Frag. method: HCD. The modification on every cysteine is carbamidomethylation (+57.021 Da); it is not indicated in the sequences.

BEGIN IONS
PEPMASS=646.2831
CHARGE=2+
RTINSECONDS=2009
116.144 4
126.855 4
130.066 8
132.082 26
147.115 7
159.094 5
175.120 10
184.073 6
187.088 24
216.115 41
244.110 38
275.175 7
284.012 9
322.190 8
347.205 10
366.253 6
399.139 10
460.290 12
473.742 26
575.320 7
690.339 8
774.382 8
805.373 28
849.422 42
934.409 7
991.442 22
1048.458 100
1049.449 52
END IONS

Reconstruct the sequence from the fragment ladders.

The neutral mass is 1290.552 Da for the 2+ precursor at m/z 646.2831.

From the C-terminus, the y series, with water plus one proton (19.018) as its origin:
y1 175.120: +156.102 = R
y3 347.205: +172.085 = possibly A + T (order not shown)
y4 460.290: +113.085 = L/I
y5 575.320: +115.030 = D
y6 690.339: +115.019 = D
y7 805.373: +115.034 = D
y8 934.409: +129.036 = E
y9 991.442: +57.033 = G
y10 1048.458: +57.016 = G
Difference between MH+ and the last y ion: 243.10 = possibly D + Q, or E + N, or G + W (order not shown)

Combined: [gap 243.10]GGEDDDL[gap 172.085]R. These steps give only the mass of each gap. L stands for leucine or isoleucine, which have the same mass.

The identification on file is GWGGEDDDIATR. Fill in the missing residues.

243.10 = GW (calculated 243.101)
172.085 = AT (calculated 172.085)
Its calculated mass is 1290.548 Da, and the precursor gives 1290.552.

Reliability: 99%
Interpreted peaks:
1048.458 → y10
216.115 → a2
244.110 → b2
805.373 → y7
991.442 → y9
460.290 → y4
347.205 → y3
175.120 → y1
690.339 → y6
575.320 → y5
934.409 → y8
159.094 → imm W